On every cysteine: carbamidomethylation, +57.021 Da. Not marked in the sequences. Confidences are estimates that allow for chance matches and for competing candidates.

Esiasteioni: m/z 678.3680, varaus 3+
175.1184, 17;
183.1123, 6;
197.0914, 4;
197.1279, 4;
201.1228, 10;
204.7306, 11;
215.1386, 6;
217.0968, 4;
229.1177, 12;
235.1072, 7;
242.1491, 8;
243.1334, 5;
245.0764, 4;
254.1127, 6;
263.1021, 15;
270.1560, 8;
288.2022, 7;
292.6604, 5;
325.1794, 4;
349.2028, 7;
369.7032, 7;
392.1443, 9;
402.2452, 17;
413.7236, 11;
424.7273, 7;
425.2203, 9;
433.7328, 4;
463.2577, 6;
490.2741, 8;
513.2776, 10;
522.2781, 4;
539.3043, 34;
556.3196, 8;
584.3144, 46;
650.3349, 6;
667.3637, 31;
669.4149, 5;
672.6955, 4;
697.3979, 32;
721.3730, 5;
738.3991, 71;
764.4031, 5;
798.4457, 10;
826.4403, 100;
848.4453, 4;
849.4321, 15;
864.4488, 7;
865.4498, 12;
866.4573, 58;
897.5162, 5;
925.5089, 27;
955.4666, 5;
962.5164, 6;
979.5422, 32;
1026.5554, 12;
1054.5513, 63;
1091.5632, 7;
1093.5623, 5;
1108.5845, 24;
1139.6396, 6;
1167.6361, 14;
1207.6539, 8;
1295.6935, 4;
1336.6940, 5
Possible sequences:
#1 (+42.01)-RTVNALEVELQAQHNLR	0.60
Measured neutral mass: 2032.082 Da
Fragment annotation:
| m/z | ion |
|---|---|
| 175.1184 | y1+ |
| 288.2022 | y2+ |
| 402.2452 | y3+ |
| 539.3043 | y4+ |
| 270.1560 | y4++ |
| 667.3637 | y5+ |
| 738.3991 | y6+ |
| 369.7032 | y6++ |
| 866.4573 | y7+ |
| 433.7328 | y7++ |
| 979.5422 | y8+ |
| 490.2741 | y8++ |
| 1108.5845 | y9+ |
| 1207.6539 | y10+ |
| 1336.6940 | y11+ |
| 513.2776 | b4+ |
| 584.3144 | b5+ |
| 292.6604 | b5++ |
| 697.3979 | b6+ |
| 349.2028 | b6++ |
| 826.4403 | b7+ |
| 413.7236 | b7++ |
| 925.5089 | b8+ |
| 463.2577 | b8++ |
| 1054.5513 | b9+ |
| 1167.6361 | b10+ |
| 1295.6935 | b11+ |
| 522.2781 | y4-NH3+ |
| 650.3349 | y5-NH3+ |
| 721.3730 | y6-NH3+ |
| 849.4321 | y7-NH3+ |
| 425.2203 | y7-NH3++ |
| 962.5164 | y8-NH3+ |
| 1091.5632 | y9-NH3+ |
| 864.4488 | b15-H2O++ |
| 556.3196 | a5+ |
| 798.4457 | a7+ |
| 897.5162 | a8+ |
| 1026.5554 | a9+ |
| 1139.6396 | a10+ |
| 672.6955 | prec-NH3+++ |
| 183.1123 | int. TV-H2O |
| 201.1228 | int. TV |
| 215.1386 | int. LE-CO |
| 229.1177 | int. EV |
| 242.1491 | int. LQ |
| 243.1334 | int. LE |

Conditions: The biological source of the sample is Mus musculus. Experimental condition: treatment: anti-MCCA antibody pull-down. Cleaved with trypsin. Fragmentation was carried out by HCD, with Q Exactive as the instrument.